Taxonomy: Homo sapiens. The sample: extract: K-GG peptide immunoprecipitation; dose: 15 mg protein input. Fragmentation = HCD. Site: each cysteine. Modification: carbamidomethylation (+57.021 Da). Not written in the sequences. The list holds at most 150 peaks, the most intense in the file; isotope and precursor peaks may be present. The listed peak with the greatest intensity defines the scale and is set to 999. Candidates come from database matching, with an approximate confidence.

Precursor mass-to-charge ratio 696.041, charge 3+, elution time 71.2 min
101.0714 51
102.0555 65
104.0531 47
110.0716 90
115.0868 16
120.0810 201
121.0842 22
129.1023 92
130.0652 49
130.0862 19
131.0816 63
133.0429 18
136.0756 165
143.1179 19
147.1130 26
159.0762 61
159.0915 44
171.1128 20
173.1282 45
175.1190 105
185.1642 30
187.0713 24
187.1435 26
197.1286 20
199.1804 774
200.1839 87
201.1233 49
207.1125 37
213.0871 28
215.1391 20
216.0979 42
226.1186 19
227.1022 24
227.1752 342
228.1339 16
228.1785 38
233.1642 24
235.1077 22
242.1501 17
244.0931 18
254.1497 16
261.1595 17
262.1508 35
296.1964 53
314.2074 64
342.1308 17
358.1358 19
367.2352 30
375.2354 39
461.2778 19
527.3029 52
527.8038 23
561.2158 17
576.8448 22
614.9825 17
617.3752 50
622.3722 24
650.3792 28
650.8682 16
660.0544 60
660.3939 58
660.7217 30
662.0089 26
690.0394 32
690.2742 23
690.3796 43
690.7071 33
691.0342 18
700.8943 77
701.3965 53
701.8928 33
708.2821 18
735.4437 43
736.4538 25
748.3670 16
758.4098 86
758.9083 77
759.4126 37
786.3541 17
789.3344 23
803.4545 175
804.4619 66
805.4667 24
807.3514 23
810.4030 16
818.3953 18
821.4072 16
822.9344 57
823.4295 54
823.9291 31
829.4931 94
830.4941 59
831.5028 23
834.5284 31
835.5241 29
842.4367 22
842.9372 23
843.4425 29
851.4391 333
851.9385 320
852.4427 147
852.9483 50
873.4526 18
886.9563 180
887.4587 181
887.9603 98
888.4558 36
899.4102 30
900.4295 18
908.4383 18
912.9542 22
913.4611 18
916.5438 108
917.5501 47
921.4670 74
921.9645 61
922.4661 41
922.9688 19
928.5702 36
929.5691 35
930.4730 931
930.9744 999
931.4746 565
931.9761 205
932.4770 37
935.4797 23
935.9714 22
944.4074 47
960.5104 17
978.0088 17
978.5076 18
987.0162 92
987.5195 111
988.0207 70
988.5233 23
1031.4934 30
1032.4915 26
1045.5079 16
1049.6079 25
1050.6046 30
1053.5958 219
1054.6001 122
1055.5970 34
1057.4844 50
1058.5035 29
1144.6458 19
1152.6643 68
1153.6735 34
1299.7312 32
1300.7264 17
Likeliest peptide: LLSAGEDTFVHIWKLSRN
Estimated confidence: confident
PTMs: none
Formula: C95H148N26O27
Theoretical neutral mass: 2085.1007 Da
Backbone bonds with an ion: 13 of 17
Taxon: Homo sapiens
What each peak is: 617.3752 (y5), 803.4545 (y6), 916.5438 (y7), 1053.5958 (y8), 527.3029 (y8^2+), 1152.6643 (y9), 1299.7312 (y10), 700.8943 (y11^2+), 758.4098 (y12^2+), 822.9344 (y13^2+), 851.4391 (y14^2+), 886.9563 (y15^2+), 930.4730 (y16^2+), 987.0162 (y17^2+), 227.1752 (b2), 314.2074 (b3), 842.4367 (y14-18^2+), 921.4670 (y16-18^2+), 978.0088 (y17-18^2+), 296.1964 (b3-18), 367.2352 (b4-18), 199.1804 (a2), 690.0394 (p-18^3+), 131.0816 (int(SA-28)), 159.0762 (int(SA)), 173.1282 (int(LS-28)), 187.0713 (int(GE)), 201.1233 (int(LS)), 216.0979 (int(SAG)), 102.0555 (Imm-E), 110.0716 (Imm-H), 120.0810 (Imm-F), 159.0915 (Imm-W), 121.0842 (Imm-F iso1), 200.1839 (a2 iso1), 228.1785 (b2 iso1), 527.8038 (y8^2+ iso1), 690.3796 (p-18^3+ iso1), 701.3965 (y11^2+ iso1), 701.8928 (y11^2+ iso2), 758.9083 (y12^2+ iso1), 759.4126 (y12^2+ iso2), 804.4619 (y6 iso1), 805.4667 (y6 iso2), 823.4295 (y13^2+ iso1), 823.9291 (y13^2+ iso2), 842.9372 (y14-18^2+ iso1), 843.4425 (y14-18^2+ iso2), 851.9385 (y14^2+ iso1), 852.4427 (y14^2+ iso2), 852.9483 (y14^2+ iso3), 887.4587 (y15^2+ iso1), 887.9603 (y15^2+ iso2), 888.4558 (y15^2+ iso3), 917.5501 (y7 iso1), 921.9645 (y16-18^2+ iso1), 922.4661 (y16-18^2+ iso2), 922.9688 (y16-18^2+ iso3), 930.9744 (y16^2+ iso1), 931.4746 (y16^2+ iso2), 931.9761 (y16^2+ iso3), 978.5076 (y17-18^2+ iso1), 987.5195 (y17^2+ iso1), 988.0207 (y17^2+ iso2), 988.5233 (y17^2+ iso3), 1054.6001 (y8 iso1), 1055.5970 (y8 iso2), 1153.6735 (y9 iso1), 1300.7264 (y10 iso1)